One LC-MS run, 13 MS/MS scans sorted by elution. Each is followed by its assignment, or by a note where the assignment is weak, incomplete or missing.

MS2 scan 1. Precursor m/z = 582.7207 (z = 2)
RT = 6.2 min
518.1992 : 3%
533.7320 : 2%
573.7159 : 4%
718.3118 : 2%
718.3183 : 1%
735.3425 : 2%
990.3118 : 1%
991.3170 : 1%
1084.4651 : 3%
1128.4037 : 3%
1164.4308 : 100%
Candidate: [Acetyl]-SGY[Phospho]SSDRDR
P(correct): 0.90
Observed mass: 1163.427 Da
Residues the ladder does not order: G2-Y3, S4-D8
Assignments:
prec: 1164.4308
prec-H2O++: 573.7159
y8++: 518.1992
y6: 735.3425
prec-H3PO4++: 533.7320
y6-NH3: 718.3118
b8: 990.3118

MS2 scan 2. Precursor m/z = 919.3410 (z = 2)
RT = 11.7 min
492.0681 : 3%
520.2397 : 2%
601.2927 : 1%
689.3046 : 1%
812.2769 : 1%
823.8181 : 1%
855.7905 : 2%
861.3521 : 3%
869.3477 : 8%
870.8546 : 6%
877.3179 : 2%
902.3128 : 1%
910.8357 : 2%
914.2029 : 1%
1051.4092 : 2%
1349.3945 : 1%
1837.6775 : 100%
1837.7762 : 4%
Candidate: KSDASDMNSDTS[Phospho]PSC[Carbamidomethyl]R
P(correct): 0.40
Could also be: KSDASDMNSDTSPS[Phospho]C[Carbamidomethyl]R (0.10); KSDASDMNSDT[Phospho]SPSC[Carbamidomethyl]R (0.05)
The site of the modification is ambiguous.
Observed mass: 1836.667 Da
Assignments for the first candidate:
prec: 1837.6775
b10: 1051.4092
prec-NH3++: 910.8357
y6-H3PO4: 689.3046
y7: 902.3128

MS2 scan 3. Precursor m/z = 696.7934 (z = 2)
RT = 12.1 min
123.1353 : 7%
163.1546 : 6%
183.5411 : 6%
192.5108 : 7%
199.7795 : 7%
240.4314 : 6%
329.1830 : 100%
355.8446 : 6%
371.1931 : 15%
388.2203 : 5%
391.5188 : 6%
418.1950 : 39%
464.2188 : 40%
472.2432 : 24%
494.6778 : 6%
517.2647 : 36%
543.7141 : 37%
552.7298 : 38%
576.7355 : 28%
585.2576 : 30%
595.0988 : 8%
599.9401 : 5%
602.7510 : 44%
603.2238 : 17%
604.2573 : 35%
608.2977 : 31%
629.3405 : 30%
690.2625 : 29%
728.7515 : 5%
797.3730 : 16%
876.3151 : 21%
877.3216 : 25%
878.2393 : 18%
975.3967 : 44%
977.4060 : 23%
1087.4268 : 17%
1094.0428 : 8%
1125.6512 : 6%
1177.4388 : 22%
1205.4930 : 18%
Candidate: STTQVADSGY[Phospho]QR
P(correct): 0.90
Observed mass: 1391.572 Da
Residues the ladder does not order: S1-T2, T3-Q4, A6-D7, G9-R12
Assignments:
internal TQV: 329.1830
y10++: 602.7510
y8: 975.3967
b4: 418.1950
y9-NH3++: 543.7141
b5: 517.2647
y5: 690.2625
y7: 876.3151
y4: 603.2238

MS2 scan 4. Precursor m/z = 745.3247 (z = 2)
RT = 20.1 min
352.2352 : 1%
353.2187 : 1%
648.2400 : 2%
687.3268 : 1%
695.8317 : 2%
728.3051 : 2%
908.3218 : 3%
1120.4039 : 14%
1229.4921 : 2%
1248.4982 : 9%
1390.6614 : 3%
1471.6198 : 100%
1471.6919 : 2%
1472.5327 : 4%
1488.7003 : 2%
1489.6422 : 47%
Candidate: QIKPDMETY[Phospho]ER
P(correct): 0.90
Observed mass: 1488.635 Da
Residues the ladder does not order: Q1-I2, P4-D5, M6-E7, T8-R11
Assignments:
prec: 1489.6422
y8: 1120.4039
y9: 1248.4982
y6: 908.3218
y4: 648.2400
b3-NH3: 353.2187
b3-H2O: 352.2352

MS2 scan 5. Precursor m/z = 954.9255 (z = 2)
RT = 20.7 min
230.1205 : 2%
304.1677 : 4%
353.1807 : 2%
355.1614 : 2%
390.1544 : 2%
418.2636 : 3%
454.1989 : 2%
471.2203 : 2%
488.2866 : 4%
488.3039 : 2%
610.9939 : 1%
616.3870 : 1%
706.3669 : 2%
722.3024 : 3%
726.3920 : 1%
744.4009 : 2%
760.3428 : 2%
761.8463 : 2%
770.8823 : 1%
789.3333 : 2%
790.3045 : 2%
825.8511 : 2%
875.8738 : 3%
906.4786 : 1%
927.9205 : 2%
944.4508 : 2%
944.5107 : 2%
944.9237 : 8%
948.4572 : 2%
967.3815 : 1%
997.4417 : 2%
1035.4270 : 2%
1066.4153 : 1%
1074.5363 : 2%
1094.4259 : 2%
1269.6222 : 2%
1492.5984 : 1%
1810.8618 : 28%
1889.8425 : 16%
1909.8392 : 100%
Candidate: AAQEAAS[Phospho]QEQAQQALER
P(correct): 0.90
Observed mass: 1907.836 Da
Residues the ladder does not order: A1-A5, A6-Q10, L15-R17
Assignments:
y4: 488.2866
y6: 744.4009
b10: 1094.4259
y11-H3PO4: 1269.6222
b5-NH3: 454.1989
b5: 471.2203
y6-H2O: 726.3920
a10: 1066.4153
b14: 1492.5984
y14-H3PO4++: 770.8823

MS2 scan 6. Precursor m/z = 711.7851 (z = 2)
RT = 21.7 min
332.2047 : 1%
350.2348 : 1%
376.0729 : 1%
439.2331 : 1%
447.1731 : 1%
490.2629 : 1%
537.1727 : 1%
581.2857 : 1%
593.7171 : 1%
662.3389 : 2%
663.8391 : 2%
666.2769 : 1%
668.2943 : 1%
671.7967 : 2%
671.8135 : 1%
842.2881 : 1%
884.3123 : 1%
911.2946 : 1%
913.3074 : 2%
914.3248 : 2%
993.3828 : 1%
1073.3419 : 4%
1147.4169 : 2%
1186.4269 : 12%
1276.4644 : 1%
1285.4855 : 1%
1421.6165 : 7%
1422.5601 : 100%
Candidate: HVLC[Carbamidomethyl]AY[Phospho]C[Carbamidomethyl]YEK
P(correct): 0.60
Could also be: HVLC[Carbamidomethyl]AYC[Carbamidomethyl]Y[Phospho]EK (0.35)
The site of the modification is ambiguous.
Observed mass: 1421.556 Da
Assignments for the first candidate:
prec: 1422.5601
y8: 1186.4269
y7: 1073.3419
y6: 913.3074
b8: 1147.4169
b5: 581.2857
b9: 1276.4644
y9: 1285.4855
y7++: 537.1727
y8++: 593.7171
y5: 842.2881
b3-H2O: 332.2047

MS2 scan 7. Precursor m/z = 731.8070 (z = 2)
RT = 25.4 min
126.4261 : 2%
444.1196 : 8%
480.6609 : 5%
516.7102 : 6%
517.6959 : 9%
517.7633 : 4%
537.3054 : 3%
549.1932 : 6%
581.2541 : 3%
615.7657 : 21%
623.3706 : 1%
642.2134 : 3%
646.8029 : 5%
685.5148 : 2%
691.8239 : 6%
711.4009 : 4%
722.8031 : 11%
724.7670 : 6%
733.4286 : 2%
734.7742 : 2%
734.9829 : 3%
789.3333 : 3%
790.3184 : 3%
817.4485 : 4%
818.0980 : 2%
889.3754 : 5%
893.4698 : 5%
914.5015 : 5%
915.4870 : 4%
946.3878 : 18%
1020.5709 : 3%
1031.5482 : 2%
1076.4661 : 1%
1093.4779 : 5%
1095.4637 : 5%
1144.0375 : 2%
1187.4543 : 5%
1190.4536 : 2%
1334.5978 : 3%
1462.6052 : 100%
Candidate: TMHFGTPTAY[Phospho]EK
P(correct): 0.90
Observed mass: 1461.599 Da
Residues the ladder does not order: T1-M2, T6-Y10, E11-K12
Assignments:
prec: 1462.6052
y10++: 615.7657
y8: 946.3878
prec-H2O++: 722.8031
internal AY[Phospho]E: 444.1196
y7: 889.3754
y9: 1093.4779
b10: 1187.4543

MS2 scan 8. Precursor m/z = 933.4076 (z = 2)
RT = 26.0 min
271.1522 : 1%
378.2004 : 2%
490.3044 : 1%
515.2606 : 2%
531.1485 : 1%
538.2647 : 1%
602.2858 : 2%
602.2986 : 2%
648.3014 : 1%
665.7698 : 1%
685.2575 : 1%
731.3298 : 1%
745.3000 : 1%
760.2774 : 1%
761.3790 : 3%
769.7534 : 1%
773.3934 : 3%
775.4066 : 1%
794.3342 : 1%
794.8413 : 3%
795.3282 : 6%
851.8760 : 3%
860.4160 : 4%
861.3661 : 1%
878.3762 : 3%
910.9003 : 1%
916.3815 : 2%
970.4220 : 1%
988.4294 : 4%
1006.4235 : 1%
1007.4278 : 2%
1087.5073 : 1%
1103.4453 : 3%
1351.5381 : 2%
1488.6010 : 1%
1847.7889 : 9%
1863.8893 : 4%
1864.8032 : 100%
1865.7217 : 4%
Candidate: YLTGTY[Phospho]VQEESPEGGR
P(correct): 0.95
Observed mass: 1864.801 Da
Residues the ladder does not order: G4-T5, P12-R16
Assignments:
y14++: 795.3282
y9: 988.4294
b7: 878.3762
y15++: 851.8760
y6: 602.2858
y5: 515.2606
b3: 378.2004
b11: 1351.5381
y9-H2O: 970.4220
y7: 731.3298
y10: 1087.5073
y13: 1488.6010
y11++: 665.7698
y3-H2O: 271.1522
b8: 1006.4235

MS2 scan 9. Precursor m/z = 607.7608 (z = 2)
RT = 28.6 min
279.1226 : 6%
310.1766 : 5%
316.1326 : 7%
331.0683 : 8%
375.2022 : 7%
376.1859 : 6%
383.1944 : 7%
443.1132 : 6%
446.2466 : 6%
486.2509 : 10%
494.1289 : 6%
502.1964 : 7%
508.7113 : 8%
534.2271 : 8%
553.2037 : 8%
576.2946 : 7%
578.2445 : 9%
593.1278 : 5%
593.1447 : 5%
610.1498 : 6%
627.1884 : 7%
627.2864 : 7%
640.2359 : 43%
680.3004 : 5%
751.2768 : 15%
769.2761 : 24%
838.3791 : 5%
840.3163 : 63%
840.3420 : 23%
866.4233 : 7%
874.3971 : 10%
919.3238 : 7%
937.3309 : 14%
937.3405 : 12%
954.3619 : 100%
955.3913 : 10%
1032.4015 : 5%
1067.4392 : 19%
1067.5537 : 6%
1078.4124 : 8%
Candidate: FLNAESY[Phospho]YK
P(correct): 0.90
Could also be: FLNAESYY[Phospho]K (0.05)
The site of the modification is ambiguous.
Observed mass: 1213.507 Da
Residues the ladder does not order: Y8-K9
Assignments for the first candidate:
y7: 954.3619
y6: 840.3163
y4: 640.2359
y5: 769.2761
y8: 1067.4392
y5-H2O: 751.2768
y7-NH3: 937.3309
y3: 553.2037
y8++: 534.2271
internal SY[Phospho]: 331.0683
b3: 375.2022
internal SY[Phospho]Y: 494.1289
b4: 446.2466
y2: 310.1766

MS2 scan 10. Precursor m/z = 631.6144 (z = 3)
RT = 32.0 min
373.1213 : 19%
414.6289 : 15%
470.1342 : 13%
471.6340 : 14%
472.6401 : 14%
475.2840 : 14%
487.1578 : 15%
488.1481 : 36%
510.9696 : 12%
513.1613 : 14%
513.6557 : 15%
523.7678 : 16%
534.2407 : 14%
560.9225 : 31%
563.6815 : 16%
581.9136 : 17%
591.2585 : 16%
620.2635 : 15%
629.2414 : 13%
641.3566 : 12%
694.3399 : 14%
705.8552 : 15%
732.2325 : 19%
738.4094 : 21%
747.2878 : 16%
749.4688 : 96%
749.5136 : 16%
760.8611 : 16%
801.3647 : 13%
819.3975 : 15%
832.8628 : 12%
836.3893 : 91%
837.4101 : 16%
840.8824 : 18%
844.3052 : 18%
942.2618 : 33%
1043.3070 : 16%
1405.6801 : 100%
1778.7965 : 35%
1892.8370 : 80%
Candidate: DPC[Carbamidomethyl]DPNY[Phospho]TTPLHLAAK
P(correct): 0.85
Observed mass: 1891.821 Da
Residues the ladder does not order: D1-P2, P5-Y7, P10-K16
Assignments:
y12: 1405.6801
y7: 749.4688
prec: 1892.8370
b4: 488.1481
b7: 942.2618
y14+++: 560.9225
b3: 373.1213
y14++: 840.8824
y13++: 760.8611
b8: 1043.3070
internal C[Carbamidomethyl]DPN: 487.1578
y12-H2O++: 694.3399
b4-H2O: 470.1342

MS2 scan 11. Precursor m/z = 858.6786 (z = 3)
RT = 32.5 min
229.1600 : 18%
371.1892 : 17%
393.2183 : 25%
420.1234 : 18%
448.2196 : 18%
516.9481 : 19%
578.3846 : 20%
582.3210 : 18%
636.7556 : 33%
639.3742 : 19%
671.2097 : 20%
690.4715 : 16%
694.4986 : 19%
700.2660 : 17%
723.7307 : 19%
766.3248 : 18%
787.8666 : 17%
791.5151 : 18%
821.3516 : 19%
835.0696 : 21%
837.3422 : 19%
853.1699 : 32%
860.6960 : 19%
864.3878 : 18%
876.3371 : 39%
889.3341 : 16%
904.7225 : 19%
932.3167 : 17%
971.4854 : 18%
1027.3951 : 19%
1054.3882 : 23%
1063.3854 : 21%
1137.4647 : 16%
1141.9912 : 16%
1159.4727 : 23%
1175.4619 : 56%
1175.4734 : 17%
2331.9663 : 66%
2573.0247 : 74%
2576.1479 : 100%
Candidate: NQDETEDTELQGM[Oxidation]NEYLSS[Phospho]FK
P(correct): 0.25
Could also be: NQDETEDTELQGM[Oxidation]NEYLS[Phospho]SFK (0.25); NQDETEDTELQGM[Oxidation]NEY[Phospho]LSSFK (0.10)
The site of the modification is ambiguous.
Observed mass: 2573.014 Da
Assignments for the first candidate:
y19: 2331.9663
y13++: 821.3516
prec-CH4SO+++: 837.3422
b10: 1175.4734

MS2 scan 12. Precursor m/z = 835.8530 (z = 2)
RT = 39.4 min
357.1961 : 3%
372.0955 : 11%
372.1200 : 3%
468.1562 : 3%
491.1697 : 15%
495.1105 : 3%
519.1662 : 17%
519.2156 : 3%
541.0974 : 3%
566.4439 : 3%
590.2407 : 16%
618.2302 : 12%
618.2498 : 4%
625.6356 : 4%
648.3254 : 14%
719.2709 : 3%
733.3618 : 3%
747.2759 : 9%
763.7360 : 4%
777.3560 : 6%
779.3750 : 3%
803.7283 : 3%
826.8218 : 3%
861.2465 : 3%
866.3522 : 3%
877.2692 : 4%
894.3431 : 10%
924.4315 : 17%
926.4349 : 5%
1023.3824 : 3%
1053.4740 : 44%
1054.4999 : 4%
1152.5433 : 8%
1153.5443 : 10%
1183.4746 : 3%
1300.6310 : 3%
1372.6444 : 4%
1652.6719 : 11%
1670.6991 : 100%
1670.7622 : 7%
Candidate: GY[Phospho]AFVEFESEDVAK
P(correct): 0.90
Observed mass: 1669.691 Da
Residues the ladder does not order: G1-A3, S9-K14
Assignments:
prec: 1670.6991
y9: 1053.4740
y8: 924.4315
b4: 519.1662
a5: 590.2407
a4: 491.1697
y6: 648.3254
b5: 618.2302
b3: 372.0955
b7: 894.3431
y10 isotope: 1153.5443
b6: 747.2759
y10: 1152.5433
y7: 777.3560
b8: 1023.3824
a7: 866.3522

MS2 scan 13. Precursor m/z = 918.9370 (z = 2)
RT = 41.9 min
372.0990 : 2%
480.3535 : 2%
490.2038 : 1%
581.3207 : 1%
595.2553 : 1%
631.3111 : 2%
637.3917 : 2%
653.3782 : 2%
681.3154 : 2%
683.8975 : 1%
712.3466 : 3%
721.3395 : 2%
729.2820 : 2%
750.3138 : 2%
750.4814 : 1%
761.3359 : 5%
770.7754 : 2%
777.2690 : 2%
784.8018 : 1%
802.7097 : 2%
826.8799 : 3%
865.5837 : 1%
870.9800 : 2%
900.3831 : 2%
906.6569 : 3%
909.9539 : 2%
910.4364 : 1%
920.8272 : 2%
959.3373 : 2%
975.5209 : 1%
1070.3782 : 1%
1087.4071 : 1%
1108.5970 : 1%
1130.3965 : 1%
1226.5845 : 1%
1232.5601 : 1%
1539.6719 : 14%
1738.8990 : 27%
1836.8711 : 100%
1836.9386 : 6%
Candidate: ALLPLELQDDGSDS[Phospho]RK
P(correct): 0.45
Could also be: ALLPLELQDDGS[Phospho]DSRK (0.40)
The site of the modification is ambiguous.
Observed mass: 1835.859 Da
Assignments for the first candidate:
prec: 1836.8711
y13: 1539.6719
y13-H2O++: 761.3359
y14++: 826.8799
b6: 637.3917
y6-H3PO4: 631.3111
y13-H3PO4++: 721.3395
y8: 959.3373
y6: 729.2820
y9-NH3: 1070.3782
y9: 1087.4071
prec-NH3++: 910.4364
b7: 750.4814
b10: 1108.5970

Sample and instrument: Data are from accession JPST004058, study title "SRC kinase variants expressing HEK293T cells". The material is from Homo sapiens. Recorded for this sample: strain: HEK293T; material: cell lysate; extract: TiO2 phosphopeptide enrichment. Digested with trypsin.